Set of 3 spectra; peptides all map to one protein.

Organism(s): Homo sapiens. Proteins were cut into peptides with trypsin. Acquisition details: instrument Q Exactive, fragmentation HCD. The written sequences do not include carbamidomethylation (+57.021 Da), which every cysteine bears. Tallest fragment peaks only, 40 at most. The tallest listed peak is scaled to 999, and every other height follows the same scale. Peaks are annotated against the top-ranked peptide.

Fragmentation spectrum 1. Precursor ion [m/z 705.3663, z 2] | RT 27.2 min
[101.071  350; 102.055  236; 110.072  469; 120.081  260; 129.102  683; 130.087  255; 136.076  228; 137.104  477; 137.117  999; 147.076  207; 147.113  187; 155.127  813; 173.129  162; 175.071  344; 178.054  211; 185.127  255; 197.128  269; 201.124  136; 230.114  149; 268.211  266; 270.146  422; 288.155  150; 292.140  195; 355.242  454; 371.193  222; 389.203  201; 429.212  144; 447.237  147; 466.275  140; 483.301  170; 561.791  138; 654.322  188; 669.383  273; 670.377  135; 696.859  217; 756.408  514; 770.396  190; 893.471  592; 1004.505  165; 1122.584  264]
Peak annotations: 155.127 is y1, 268.211 is y2, 355.242 is y3, 483.301 is y4, 669.383 is y5, 756.408 is y6, 893.471 is y7, 447.237 is y7^2+, 1122.584 is y9, 561.791 is y9^2+, 175.071 is b2, 288.155 is b3, 389.203 is b4, 654.322 is b6, 137.117 is y1-18, 466.275 is y4-17, 1004.505 is y8-17, 270.146 is b3-18, 371.193 is b4-18, 147.076 is a2, 696.859 is prec-17^2+, 173.129 is int(SL-28), 201.124 is int(SL), 230.114 is int(TQ), 101.071 is Imm-Q, 110.072 is Imm-H
Best hit: SSLTQHSWQSLK[Label:13C(6)15N(2)] 0.99

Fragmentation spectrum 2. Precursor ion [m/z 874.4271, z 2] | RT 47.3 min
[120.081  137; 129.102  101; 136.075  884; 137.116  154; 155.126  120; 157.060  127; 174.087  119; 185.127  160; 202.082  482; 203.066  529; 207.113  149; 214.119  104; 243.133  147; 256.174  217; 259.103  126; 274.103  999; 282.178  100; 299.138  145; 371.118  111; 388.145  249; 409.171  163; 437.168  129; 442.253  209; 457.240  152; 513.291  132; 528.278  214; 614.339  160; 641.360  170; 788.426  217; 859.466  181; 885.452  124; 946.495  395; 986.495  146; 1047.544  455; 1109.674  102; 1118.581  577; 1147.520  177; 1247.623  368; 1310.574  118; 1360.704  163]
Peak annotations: 185.127 is y1, 457.240 is y4, 528.278 is y5, 641.360 is y6, 788.426 is y7, 859.466 is y8, 946.495 is y9, 1047.544 is y10, 1118.581 is y11, 1247.623 is y12, 1360.704 is y13, 202.082 is b2, 259.103 is b3, 388.145 is b4, 371.118 is b4-17, 174.087 is a2, 243.133 is int(EL), 274.103 is int(SGE), 120.081 is Imm-F
Best hit: NSGELEATSAFLASGQR[Label:13C(6)15N(4)] 0.99

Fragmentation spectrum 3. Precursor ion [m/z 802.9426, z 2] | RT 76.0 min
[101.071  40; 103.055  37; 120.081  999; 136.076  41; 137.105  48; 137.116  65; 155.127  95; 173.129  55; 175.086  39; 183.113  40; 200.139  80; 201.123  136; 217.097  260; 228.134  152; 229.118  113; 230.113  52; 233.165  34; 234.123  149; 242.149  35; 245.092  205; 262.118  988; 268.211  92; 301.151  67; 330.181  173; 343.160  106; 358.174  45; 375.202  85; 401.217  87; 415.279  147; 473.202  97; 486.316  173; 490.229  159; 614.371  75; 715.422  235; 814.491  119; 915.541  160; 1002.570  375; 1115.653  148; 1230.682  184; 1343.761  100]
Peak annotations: 155.127 is y1, 268.211 is y2, 415.279 is y3, 486.316 is y4, 614.371 is y5, 715.422 is y6, 814.491 is y7, 915.541 is y8, 1002.570 is y9, 1115.653 is y10, 1230.682 is y11, 1343.761 is y12, 262.118 is b2, 375.202 is b3, 490.229 is b4, 137.116 is y1-18, 245.092 is b2-17, 358.174 is b3-17, 473.202 is b4-17, 234.123 is a2, 173.129 is int(LS-28), 183.113 is int(LS-18), 200.139 is int(NL-28), 201.123 is int(LS), 228.134 is int(NL), 229.118 is int(LD), 230.113 is int(TQ), 301.151 is int(TQA), 343.160 is int(NLD), 101.071 is Imm-Q, 120.081 is Imm-F
Best hit: FNLDLSTVTQAFLK[Label:13C(6)15N(2)] 0.99

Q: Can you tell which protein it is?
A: Telomeric repeat-binding factor 2-interacting protein 1 (TERF2IP, Q9NYB0).

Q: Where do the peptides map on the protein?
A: SSLTQHSWQSLK (170-181), FNLDLSTVTQAFLK (325-338), NSGELEATSAFLASGQR (339-355).

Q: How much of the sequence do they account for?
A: 43/399 residues (11%).